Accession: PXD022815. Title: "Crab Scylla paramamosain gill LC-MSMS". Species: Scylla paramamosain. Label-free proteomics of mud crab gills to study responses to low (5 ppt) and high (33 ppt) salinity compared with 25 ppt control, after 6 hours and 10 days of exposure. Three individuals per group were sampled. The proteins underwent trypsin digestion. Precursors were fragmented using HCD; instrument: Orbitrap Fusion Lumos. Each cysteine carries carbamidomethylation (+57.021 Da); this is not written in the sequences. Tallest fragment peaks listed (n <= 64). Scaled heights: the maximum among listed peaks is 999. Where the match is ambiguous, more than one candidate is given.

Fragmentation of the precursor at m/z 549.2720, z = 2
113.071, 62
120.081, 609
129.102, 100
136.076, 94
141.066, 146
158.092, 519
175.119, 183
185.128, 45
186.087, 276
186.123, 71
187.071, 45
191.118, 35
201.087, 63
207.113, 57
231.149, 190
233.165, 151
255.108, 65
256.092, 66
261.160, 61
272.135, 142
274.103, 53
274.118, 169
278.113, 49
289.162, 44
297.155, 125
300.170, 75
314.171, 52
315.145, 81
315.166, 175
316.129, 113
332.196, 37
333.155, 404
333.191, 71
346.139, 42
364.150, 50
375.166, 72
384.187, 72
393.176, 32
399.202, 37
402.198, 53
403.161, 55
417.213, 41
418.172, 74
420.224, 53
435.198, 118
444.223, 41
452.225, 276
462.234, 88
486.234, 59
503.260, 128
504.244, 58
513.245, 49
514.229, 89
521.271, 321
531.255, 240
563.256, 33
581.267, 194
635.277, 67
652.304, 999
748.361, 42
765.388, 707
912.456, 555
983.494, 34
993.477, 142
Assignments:
mz,ion
175.119,y1 +R
289.162,y2 +N
452.225,y3 +Y
581.267,y4 +E
652.304,y5 +A
765.388,y6 +I
912.456,y7 +F
983.494,y8 +A
186.087,b2 +NA
333.155,b3 +F
272.135,y2-NH3
435.198,y3-NH3
563.256,y4-H2O
635.277,y5-NH3
748.361,y6-NH3
315.145,b3-H2O
316.129,b3-NH3
158.092,a2
185.128,internal-IA
201.087,internal-AE
233.165,internal-FI-CO
261.160,internal-FI
278.113,internal-YN
314.171,internal-IAE
332.196,internal-AFI
346.139,internal-AEY-H2O
364.150,internal-AEY
120.081,imm. F
136.076,imm. Y
Suggested sequence: NAFIAEYNR [99%]
Modifications: none
Formula: C49H72N14O15
Calculated mass: 1096.5302 Da
Matched intensity: 65%
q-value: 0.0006
Species: Scylla paramamosain
Residues the ladder does not order: none